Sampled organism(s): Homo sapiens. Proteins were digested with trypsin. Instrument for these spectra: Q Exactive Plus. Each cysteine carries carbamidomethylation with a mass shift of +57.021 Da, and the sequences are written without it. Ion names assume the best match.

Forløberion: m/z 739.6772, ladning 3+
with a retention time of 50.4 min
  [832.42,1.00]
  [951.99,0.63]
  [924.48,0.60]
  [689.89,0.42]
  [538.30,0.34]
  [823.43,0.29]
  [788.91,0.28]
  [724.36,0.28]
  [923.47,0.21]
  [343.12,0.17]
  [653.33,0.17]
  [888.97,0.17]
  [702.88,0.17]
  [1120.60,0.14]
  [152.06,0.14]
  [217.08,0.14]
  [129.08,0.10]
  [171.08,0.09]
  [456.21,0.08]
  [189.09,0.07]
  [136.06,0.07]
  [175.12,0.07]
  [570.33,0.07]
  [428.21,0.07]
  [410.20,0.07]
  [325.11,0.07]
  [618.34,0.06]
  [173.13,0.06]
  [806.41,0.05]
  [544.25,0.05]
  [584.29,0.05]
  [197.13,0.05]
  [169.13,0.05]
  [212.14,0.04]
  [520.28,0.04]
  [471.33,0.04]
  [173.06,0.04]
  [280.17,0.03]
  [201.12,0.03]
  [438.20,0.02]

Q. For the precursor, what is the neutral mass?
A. It is 2216.010 Da, since (m/z − 1.00728) × 3 gives that value.

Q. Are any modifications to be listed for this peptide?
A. Yes. Reportable: phosphorylation on S4.

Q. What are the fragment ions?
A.
m/z 175.12: y1
m/z 538.30: y4
m/z 653.33: y5
m/z 724.36: y6
m/z 823.43: y7
m/z 924.48: y8
m/z 1120.60: y10
m/z 702.88: y12++
m/z 788.91: y14++
m/z 832.42: y15++
m/z 888.97: y16++
m/z 217.08: b2
m/z 520.28: y4-H2O
m/z 806.41: y7-NH3
m/z 923.47: y17-H3PO4++
m/z 951.99: y18-H3PO4++
m/z 343.12: b4-H3PO4
m/z 456.21: b5-H3PO4
m/z 189.09: a2
m/z 169.13: internal PV-CO
m/z 173.06: internal DG
m/z 173.13: internal IS-CO
m/z 197.13: internal PV
m/z 201.12: internal IS

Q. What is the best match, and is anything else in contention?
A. {"TDGS[+79.9663]ISGDRQPVTVADYISR": "99%"}

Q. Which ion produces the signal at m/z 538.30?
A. What appears at m/z 538.30 is y4, namely the last 4 residues (YISR), charge 1+.

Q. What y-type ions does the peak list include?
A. y1, y4, y5, y6, y7, y8, y10, y12, y14, y15 and y16.

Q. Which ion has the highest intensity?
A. m/z 832.42: y15++, the last 15 residues (SGDRQPVTVADYISR), charge 2+.

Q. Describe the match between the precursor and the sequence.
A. The expected m/z is 739.6776, making the error -0.6 ppm.